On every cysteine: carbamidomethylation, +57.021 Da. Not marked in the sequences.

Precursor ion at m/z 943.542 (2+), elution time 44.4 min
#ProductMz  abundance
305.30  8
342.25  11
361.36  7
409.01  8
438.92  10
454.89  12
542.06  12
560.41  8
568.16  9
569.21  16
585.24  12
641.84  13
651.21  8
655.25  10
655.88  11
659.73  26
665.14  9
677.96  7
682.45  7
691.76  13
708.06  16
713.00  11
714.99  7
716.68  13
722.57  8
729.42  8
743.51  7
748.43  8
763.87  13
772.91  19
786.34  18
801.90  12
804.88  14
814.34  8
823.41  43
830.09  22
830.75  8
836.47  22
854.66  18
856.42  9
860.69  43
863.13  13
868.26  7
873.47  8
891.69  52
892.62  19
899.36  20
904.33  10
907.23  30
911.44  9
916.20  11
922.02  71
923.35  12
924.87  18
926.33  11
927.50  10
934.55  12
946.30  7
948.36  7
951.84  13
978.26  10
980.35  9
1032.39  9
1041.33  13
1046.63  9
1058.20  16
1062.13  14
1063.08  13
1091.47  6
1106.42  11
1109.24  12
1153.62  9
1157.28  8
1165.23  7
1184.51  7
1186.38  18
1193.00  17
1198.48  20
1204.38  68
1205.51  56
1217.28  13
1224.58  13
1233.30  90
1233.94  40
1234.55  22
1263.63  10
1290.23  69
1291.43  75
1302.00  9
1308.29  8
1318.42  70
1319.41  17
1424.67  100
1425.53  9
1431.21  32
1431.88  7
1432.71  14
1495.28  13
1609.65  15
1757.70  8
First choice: LIDIINPTTKTVDALMK
Chance of being right: 0.99
Other candidates: none
Modified residues: none
Chemical formula: C84H148N20O26S
Calculated monoisotopic mass: 1885.0594 Da
Explained intensity: 28%
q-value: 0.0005
From protein: Small ribosomal subunit protein uS10 (rpsJ, A0A2T5IPA1)
Measured neutral mass: 1885.069 Da
Marked peaks:
b13: 1424.67
b12-H2O: 1291.43
y12: 1318.42
y11: 1204.38
y11 isotope: 1205.51
y12 2+: 659.73
y14 2+: 772.91
y11-H2O: 1186.38
y12 isotope: 1319.41
precursor-H2O 2+: 934.55
b4: 454.89
b5: 568.16
b6-NH3: 665.14
b13 isotope: 1425.53
y15 2+: 830.75
b6: 682.45
b10-H2O: 1091.47

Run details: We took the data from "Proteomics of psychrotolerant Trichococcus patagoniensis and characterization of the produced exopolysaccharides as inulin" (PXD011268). Source organism: Trichococcus patagoniensis. The sample: strain: DSM 18806T; material: cells; treatment: growth at 30 °C; extract: French press lysate, in-gel tryptic digest; fraction: gel slice d. Proteolysis: trypsin. Setup: LTQ Orbitrap, CID. Fragments were measured at unit resolution, so match them within 0.5 m/z.